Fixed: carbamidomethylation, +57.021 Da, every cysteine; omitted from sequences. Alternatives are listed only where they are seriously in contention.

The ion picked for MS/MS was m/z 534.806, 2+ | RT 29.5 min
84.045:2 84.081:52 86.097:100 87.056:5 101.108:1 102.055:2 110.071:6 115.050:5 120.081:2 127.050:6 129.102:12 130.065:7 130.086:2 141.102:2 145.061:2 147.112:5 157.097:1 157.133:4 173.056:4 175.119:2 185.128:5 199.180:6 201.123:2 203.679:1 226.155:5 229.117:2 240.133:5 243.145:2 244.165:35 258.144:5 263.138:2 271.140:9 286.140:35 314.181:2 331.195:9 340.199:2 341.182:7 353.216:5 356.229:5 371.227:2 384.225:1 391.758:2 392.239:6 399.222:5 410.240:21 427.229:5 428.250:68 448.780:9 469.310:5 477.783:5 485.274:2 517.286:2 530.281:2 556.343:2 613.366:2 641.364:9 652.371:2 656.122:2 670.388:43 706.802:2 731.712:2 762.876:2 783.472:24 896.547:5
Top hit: GDLLK[+114.0429]PSPK (prob. 0.99)
Formula: C47H81N13O15 | Matched intensity: 82% | Cleavages seen: 7 of 8 | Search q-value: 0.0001 | Taxon: Mus musculus | Precursor neutral mass: 1067.597 Da
What each peak is: {"y1": 147.112, "y2": 244.165, "y3": 331.195, "y4": 428.250, "y5": 670.388, "y6": 783.472, "y6²⁺": 392.239, "y7": 896.547, "y7²⁺": 448.780, "b2": 173.056, "b3": 286.140, "b4": 399.222, "b5": 641.364, "y1-H2O": 129.102, "y1-NH3": 130.086, "y2-H2O": 226.155, "y4-H2O": 410.240, "y5-H2O": 652.371, "a2": 145.061, "a3": 258.144, "a4": 371.227, "a5": 613.366, "DL-CO internal": 201.123, "DL internal": 229.117, "K[+114.0429]P internal": 340.199, "LK[+114.0429] internal": 356.229, "K[+114.0429]PS internal": 427.229, "LLK[+114.0429] internal": 469.310, "imm. K-NH3": 84.081, "imm. L/I": 86.097, "imm. K": 101.108}

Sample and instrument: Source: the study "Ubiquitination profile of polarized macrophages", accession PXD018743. The sample was sourced from Mus musculus. Protein cleavage by trypsin. Instrument: Q Exactive; fragmentation: HCD.